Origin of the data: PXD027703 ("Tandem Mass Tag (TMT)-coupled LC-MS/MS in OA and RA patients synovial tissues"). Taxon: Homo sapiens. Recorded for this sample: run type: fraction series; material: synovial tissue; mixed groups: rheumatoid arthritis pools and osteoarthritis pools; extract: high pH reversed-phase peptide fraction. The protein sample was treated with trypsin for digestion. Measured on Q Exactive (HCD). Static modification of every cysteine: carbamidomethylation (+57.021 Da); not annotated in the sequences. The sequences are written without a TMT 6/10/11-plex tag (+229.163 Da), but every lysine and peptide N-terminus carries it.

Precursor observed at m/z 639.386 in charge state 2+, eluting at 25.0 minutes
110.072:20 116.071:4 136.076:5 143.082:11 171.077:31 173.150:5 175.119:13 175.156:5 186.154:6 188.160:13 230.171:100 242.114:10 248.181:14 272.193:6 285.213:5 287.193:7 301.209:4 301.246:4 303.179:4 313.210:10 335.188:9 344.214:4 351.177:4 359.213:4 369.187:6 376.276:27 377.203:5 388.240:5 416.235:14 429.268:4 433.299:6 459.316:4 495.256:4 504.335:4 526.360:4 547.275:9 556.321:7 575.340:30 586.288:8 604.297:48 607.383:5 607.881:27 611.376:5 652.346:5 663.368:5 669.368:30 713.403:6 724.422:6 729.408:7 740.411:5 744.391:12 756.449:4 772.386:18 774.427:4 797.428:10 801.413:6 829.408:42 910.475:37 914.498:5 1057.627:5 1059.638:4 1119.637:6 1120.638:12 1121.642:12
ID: GGPLGYQK
Assignment confidence: probable
Chemical formula: C53[13C]8H98N12[15N]2O15
Cleavages seen: 6 of 7
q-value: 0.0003
Organism: Homo sapiens
Measured neutral mass: 1276.757 Da
Residues the ladder does not order: P3-L4
Fragment ions: 376.276 y1 +K | 504.335 y2 +Q | 724.422 y4 +GY | 287.193 b1 +G | 344.214 b2 +G | 611.376 b5 +PLG | 774.427 b6 +Y | 136.076 imm. Y | 230.171 tag ion